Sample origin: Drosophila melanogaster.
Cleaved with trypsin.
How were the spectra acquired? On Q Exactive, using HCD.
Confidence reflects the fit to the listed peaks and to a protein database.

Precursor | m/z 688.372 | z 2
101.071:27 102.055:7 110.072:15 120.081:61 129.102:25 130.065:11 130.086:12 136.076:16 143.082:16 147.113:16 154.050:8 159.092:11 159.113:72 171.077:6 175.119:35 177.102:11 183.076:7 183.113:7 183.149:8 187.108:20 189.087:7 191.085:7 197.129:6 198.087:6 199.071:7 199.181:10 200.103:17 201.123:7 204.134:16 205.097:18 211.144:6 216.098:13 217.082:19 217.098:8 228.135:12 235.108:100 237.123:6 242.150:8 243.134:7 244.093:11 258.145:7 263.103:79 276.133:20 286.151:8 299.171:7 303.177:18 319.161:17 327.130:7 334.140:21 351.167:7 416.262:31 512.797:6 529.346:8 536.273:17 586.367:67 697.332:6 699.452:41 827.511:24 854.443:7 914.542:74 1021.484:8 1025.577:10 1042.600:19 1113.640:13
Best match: DFAQSQLGIIQR (prob. 99%)
Mods: none; Calculated monoisotopic mass: 1374.7256 Da; Intensity explained: 57%; Backbone bonds with an ion: 10 of 11; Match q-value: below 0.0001; Protein: Nuclear pore complex protein Nup107 (Nup107, Q9V466); Location: 421-432; Protein's organism: Drosophila melanogaster; Measured neutral mass: 1374.729 Da
Labelled peaks:
101.071 27 Imm-Q
102.055 7 n/a
110.072 15 n/a
120.081 61 Imm-F
129.102 25 n/a
130.065 11 n/a
130.086 12 n/a
136.076 16 n/a
143.082 16 n/a
147.113 16 n/a
154.050 8 n/a
159.092 11 n/a
159.113 72 n/a
171.077 6 n/a
175.119 35 y1
177.102 11 n/a
183.076 7 n/a
183.113 7 n/a
183.149 8 n/a
187.108 20 n/a
189.087 7 n/a
191.085 7 n/a
197.129 6 n/a
198.087 6 internal QS-18
199.071 7 n/a
199.181 10 n/a
200.103 17 internal AQ
201.123 7 n/a
204.134 16 n/a
205.097 18 n/a
211.144 6 n/a
216.098 13 internal QS
217.082 19 n/a
217.098 8 n/a
228.135 12 n/a
235.108 100 a2
237.123 6 n/a
242.150 8 internal QL
243.134 7 n/a
244.093 11 n/a
258.145 7 n/a
263.103 79 b2
276.133 20 n/a
286.151 8 y2-17
299.171 7 internal QLG
303.177 18 y2
319.161 17 n/a
327.130 7 n/a
334.140 21 b3
351.167 7 n/a
416.262 31 y3
512.797 6 y9-18(2+)
529.346 8 y4
536.273 17 n/a
586.367 67 y5
697.332 6 n/a
699.452 41 y6
827.511 24 y7
854.443 7 n/a
914.542 74 y8
1021.484 8 n/a
1025.577 10 y9-17
1042.600 19 y9
1113.640 13 y10